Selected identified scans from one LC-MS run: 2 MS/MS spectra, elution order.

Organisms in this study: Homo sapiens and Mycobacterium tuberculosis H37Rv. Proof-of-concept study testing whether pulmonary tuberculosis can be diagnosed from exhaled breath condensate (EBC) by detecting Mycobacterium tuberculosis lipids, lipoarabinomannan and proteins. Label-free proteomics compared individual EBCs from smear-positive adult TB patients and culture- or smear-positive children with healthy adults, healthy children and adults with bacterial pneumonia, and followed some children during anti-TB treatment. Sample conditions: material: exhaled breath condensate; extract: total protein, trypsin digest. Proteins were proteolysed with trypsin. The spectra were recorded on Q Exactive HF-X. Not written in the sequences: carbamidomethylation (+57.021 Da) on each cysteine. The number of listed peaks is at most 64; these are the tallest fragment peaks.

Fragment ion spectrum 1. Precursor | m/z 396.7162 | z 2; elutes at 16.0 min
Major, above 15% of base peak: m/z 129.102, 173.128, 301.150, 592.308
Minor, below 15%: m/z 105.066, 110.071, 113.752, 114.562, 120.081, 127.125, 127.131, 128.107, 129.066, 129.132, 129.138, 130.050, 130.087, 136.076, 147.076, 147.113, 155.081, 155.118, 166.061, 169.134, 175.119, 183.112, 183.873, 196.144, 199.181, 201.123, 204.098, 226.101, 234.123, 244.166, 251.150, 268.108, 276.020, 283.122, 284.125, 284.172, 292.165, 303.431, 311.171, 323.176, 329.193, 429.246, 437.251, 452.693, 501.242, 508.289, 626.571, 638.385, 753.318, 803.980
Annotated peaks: 129.066 is y1-H2O, 130.050 is y1-NH3, 136.076 is imm. Y, 147.076 is y1, 155.081 is int(PG), 173.128 is a2, 183.112 is b2-H2O, 201.123 is b2, 204.098 is y2, 284.125 is y3-NH3, 292.165 is int(YK), 301.150 is y3, 429.246 is y4, 592.308 is y5
Proposed sequence: SIYKPGQ
Probability correct: 98%
Precursor mass error: +0.1 ppm | Residues the ladder does not order: S1-I2

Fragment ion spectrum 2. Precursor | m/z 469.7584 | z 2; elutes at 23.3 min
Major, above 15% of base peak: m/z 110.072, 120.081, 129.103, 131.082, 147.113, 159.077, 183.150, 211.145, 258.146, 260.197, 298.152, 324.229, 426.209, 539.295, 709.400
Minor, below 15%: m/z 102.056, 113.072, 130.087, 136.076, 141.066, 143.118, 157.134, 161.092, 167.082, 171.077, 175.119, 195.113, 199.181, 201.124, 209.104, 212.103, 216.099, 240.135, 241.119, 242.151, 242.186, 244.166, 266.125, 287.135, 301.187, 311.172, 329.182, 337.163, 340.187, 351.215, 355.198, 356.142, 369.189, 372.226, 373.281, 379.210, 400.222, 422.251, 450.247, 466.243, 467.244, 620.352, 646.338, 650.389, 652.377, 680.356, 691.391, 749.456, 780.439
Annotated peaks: 110.072 is imm. H, 131.082 is a2, 141.066 is b2-H2O, 159.077 is b2, 161.092 is y2, 212.103 is b3-H2O, 216.099 is int(SAG), 242.151 is int(AGL), 266.125 is int(GAH), 287.135 is b4, 298.152 is y3, 329.182 is int(SAGL), 337.163 is int(GAHA), 369.189 is y4, 372.226 is a5, 379.210 is int(LGAH), 400.222 is b5, 426.209 is y5, 539.295 is y6, 652.377 is y7, 709.400 is y8, 780.439 is y9
Proposed sequence: ASAGLLGAHAA
Probability correct: 99%
Precursor mass error: +4.4 ppm | Residues the ladder does not order: A1-S2